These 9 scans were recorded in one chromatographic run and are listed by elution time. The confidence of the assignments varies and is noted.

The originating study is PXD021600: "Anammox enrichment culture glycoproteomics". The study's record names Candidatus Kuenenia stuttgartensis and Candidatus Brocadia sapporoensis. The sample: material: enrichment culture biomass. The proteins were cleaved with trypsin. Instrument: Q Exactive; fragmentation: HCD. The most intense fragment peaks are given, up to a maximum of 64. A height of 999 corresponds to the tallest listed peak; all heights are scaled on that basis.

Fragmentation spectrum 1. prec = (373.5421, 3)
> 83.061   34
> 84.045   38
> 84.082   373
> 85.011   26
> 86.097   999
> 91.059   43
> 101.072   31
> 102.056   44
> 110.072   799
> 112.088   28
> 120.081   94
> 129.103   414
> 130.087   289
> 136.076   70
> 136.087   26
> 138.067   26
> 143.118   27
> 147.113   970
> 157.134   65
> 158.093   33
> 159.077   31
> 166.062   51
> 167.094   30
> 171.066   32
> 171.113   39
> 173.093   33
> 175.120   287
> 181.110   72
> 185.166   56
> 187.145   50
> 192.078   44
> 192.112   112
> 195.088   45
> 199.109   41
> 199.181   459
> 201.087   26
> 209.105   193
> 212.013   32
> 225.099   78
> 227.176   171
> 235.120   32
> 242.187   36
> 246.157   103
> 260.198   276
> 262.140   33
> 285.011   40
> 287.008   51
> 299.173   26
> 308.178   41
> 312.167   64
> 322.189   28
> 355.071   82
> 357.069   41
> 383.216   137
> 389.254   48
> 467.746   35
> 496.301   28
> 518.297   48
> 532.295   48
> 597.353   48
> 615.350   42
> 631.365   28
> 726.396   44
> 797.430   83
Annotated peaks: y1+ (175.120); y2+ (246.157); y3+ (383.216); y3++ (192.112); y4+ (496.301); y5+ (597.353); y6+ (726.396); y7+ (797.430); y8++ (467.746); y8+++ (312.167); b3+ (322.189); y1-NH3+ (158.093); a2+ (157.134); E-H2O immonium (84.045); L/I immonium (86.097); E immonium (102.056); H immonium (110.072); R-NH3 immonium (112.088)
Sequence: IAHAETIHAR
Probability correct: 99%
Runners-up: nothing close
Modified residues: none

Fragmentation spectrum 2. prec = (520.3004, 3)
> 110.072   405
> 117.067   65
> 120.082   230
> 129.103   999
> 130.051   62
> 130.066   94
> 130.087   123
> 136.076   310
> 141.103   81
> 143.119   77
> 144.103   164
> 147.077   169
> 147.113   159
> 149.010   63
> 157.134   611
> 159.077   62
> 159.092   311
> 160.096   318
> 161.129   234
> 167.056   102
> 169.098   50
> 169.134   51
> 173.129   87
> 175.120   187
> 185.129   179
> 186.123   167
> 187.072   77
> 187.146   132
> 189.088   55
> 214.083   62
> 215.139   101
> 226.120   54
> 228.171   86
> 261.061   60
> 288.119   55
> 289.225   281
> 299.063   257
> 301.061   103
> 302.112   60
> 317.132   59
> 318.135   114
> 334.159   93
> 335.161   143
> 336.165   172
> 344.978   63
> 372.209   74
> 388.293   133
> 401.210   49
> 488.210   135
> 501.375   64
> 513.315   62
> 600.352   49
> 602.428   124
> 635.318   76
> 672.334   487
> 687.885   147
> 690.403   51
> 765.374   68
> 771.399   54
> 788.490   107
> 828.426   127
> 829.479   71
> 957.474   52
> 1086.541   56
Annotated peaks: y1+ (147.113); y2+ (289.225); y3+ (388.293); y4+ (501.375); y5+ (602.428); y7+ (788.490); y12++ (687.885); b2+ (185.129); b6+ (672.334); b7+ (771.399); b8+ (828.426); b9+ (957.474); y1-H2O+ (129.103); y1-NH3+ (130.087); a2+ (157.134); internal-GET (288.119); internal-TRDD (488.210)
Sequence: AITRDDVGETLVK[Methyl]K
Probability correct: 90%
Runners-up: nothing close
Modified residues: methylation on K13

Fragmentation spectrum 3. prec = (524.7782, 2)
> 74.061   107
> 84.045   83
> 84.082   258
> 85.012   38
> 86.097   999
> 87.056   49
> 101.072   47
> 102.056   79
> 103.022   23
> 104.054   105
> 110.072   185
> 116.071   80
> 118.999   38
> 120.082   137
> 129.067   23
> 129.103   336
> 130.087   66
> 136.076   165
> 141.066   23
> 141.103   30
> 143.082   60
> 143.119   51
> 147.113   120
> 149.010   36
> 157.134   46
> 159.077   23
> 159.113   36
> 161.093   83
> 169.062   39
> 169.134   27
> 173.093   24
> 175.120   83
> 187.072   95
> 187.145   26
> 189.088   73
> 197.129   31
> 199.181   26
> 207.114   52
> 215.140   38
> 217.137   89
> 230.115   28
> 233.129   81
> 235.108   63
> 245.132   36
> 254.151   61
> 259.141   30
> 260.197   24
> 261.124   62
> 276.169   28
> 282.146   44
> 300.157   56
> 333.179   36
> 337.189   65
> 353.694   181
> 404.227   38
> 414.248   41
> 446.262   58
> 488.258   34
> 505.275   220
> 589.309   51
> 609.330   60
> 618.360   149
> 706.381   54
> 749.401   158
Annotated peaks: y2+ (276.169); y3+ (404.227); y4+ (505.275); y5+ (618.360); y6+ (749.401); b2+ (187.072); b3+ (300.157); y2-NH3+ (259.141); b2-H2O+ (169.062); b3-H2O+ (282.146); a1+ (102.056); a2+ (159.077); T immonium (74.061); E-H2O immonium (84.045); L/I immonium (86.097); Q immonium (101.072); M immonium (104.054)
Sequence: EGIMITQSR[Methyl]
Probability correct: 55%
Runners-up: none of these 45%

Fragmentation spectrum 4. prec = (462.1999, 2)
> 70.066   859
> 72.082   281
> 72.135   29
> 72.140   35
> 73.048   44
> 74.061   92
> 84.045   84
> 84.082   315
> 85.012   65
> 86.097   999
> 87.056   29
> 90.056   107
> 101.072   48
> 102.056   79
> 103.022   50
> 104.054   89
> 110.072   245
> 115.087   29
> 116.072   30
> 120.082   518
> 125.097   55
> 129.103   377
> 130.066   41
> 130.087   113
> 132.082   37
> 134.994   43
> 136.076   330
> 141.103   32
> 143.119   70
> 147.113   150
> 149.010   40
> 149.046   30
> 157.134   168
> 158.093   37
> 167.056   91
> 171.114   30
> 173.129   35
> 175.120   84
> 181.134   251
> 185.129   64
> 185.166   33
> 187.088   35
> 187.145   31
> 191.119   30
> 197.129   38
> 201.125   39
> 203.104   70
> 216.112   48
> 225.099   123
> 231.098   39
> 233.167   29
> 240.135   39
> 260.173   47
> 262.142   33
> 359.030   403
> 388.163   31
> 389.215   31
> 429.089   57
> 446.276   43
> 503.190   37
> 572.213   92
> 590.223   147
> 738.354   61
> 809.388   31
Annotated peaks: y1+ (90.056); b2+ (225.099); b3+ (388.163); b4+ (503.190); b5+ (590.223); b5-H2O+ (572.213); P immonium (70.066); H immonium (110.072); F immonium (120.082); Y immonium (136.076)
Sequence: SHYDSPFA
Probability correct: 60%
Runners-up: none of these 40%

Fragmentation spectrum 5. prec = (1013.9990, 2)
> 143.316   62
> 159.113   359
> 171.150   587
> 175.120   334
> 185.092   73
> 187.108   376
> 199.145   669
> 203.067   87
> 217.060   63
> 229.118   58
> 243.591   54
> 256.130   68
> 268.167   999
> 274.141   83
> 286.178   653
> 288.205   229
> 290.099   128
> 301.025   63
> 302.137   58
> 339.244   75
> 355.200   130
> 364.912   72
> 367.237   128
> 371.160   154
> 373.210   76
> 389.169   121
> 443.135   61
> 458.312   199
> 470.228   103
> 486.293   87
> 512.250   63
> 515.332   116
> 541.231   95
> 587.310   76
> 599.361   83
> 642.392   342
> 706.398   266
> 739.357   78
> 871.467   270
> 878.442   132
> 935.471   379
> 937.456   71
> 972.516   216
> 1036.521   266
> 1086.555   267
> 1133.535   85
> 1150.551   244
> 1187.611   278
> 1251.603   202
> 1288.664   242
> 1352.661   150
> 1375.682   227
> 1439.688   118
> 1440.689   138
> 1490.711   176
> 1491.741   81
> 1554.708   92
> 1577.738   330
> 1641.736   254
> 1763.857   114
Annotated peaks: y1+ (175.120); y2+ (288.205); y4+ (458.312); y6+ (706.398); y8+ (878.442); y9+ (935.471); y10+ (1036.521); y11+ (1150.551); y12+ (1251.603); y13+ (1352.661); y14+ (1439.688); y15+ (1554.708); y16+ (1641.736); b2+ (199.145); b3+ (286.178); b6+ (587.310); y6-CH4SO+ (642.392); y9-CH4SO+ (871.467); y10-CH4SO+ (972.516); y11-CH4SO+ (1086.555); y11-NH3+ (1133.535); y12-CH4SO+ (1187.611); y13-CH4SO+ (1288.664); y14-CH4SO+ (1375.682); y15-CH4SO+ (1490.711); y18-CH4SO+ (1763.857); b3-H2O+ (268.167); b4-H2O+ (367.237); a2+ (171.150); internal-VS-CO (159.113); internal-VS (187.108); internal-SD (203.067); internal-SVS-H2O (256.130); internal-SVS (274.141); internal-SDS (290.099); internal-VSD (302.137); internal-VSVS (373.210); internal-SVSD (389.169); y14+ M+1 (1440.689)
Sequence: VVSVSDSTTNTGGDTM[Oxidation]GIIR as its M+1 isotope
Probability correct: 99%
Runners-up: nothing close
Modified residues: oxidation on M16

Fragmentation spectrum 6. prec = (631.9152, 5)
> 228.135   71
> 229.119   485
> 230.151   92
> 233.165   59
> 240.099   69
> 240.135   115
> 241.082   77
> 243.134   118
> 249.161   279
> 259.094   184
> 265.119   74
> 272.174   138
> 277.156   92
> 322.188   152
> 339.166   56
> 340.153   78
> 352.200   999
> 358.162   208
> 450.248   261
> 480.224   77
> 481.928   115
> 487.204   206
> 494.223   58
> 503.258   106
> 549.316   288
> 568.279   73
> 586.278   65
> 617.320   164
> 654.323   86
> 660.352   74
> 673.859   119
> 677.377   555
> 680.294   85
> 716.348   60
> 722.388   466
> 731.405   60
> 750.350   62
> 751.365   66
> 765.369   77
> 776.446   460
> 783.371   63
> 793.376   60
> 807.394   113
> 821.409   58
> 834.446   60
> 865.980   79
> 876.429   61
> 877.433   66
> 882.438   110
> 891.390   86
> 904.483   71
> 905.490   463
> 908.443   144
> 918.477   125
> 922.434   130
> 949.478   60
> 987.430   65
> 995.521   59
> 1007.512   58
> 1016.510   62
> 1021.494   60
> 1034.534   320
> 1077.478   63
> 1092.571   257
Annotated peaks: y2+ (352.200); y6+ (750.350); y8++ (503.258); y10++ (617.320); y11++ (673.859); y12++ (722.388); y12+++ (481.928); b2+ (277.156); a2+ (249.161)
Sequence: IYEKEEEHYDFTKPLVEVRPGEDYR[Methyl]
Probability correct: 35%
Runners-up: none of these 65%

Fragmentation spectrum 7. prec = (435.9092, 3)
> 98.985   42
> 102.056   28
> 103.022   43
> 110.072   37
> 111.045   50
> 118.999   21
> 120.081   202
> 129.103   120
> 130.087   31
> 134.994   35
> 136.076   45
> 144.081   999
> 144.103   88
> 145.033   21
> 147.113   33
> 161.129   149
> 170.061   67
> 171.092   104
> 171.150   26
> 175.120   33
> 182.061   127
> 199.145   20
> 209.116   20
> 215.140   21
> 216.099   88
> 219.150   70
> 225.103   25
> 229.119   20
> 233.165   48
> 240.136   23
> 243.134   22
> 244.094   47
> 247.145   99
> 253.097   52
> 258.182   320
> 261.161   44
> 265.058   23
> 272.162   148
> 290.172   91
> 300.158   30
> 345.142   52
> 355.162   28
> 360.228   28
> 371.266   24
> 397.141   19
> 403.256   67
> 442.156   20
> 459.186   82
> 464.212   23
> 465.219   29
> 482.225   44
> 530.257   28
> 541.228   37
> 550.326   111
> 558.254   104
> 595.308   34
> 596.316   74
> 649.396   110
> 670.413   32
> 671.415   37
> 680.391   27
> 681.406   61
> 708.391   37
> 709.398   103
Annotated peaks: y1+ (147.113); y2+ (290.172); y3+ (403.256); y4+ (550.326); y5+ (649.396); b2+ (216.099); b3+ (345.142); b4+ (459.186); b5+ (558.254); y1-H2O+ (129.103); y1-NH3+ (130.087); y2-H2O+ (272.162); b4-NH3+ (442.156); b5-NH3+ (541.228); a5+ (530.257); internal-VFL (360.228); E immonium (102.056); F immonium (120.081)
Sequence: TNENVVVFLE[Methyl]K
Probability correct: 90%
Runners-up: nothing close
Modified residues: methylation on E10

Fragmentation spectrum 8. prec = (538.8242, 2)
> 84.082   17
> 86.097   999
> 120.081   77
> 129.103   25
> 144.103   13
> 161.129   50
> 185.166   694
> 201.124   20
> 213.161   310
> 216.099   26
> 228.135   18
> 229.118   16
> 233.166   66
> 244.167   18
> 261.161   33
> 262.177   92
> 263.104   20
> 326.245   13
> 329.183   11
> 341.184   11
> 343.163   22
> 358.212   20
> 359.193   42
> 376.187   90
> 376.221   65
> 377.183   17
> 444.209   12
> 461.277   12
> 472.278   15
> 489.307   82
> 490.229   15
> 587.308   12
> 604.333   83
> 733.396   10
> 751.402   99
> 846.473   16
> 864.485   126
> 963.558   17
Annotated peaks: none made
Sequence: unknown

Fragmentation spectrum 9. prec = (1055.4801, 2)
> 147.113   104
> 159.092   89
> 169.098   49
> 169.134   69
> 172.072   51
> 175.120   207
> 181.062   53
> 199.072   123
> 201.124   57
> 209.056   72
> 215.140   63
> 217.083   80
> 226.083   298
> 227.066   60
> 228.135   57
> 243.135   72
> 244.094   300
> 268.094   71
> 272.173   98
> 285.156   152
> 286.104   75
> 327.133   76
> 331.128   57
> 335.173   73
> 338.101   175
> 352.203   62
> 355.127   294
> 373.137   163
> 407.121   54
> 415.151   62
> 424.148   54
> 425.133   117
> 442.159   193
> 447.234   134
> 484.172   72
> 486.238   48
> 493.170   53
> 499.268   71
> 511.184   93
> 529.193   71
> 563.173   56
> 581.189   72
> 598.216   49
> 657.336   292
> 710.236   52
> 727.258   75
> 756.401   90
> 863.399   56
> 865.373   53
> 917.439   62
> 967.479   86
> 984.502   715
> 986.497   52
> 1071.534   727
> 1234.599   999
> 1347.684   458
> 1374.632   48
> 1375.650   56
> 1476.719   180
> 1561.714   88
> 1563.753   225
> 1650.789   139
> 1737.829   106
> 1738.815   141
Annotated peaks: y2+ (352.203); y3+ (499.268); y5+ (657.336); y6+ (756.401); y8+ (984.502); y9+ (1071.534); y10+ (1234.599); y11+ (1347.684); y12+ (1476.719); y13+ (1563.753); y14+ (1650.789); y15+ (1737.829); b2+ (244.094); b3+ (373.137); y2-NH3+ (335.173); y8-NH3+ (967.479); b2-H2O+ (226.083); b2-NH3+ (227.066); b3-H2O+ (355.127); b4-H2O+ (442.159); b5-H2O+ (529.193); internal-ES-H2O (199.072); internal-EI-CO (215.140); internal-ES (217.083); internal-EI (243.135); internal-NES (331.128); internal-PMVGT (486.238)
Sequence: ENESSSEIYSPMVGTFYR[Methyl]
Probability correct: 40%
Runners-up: none of these 60%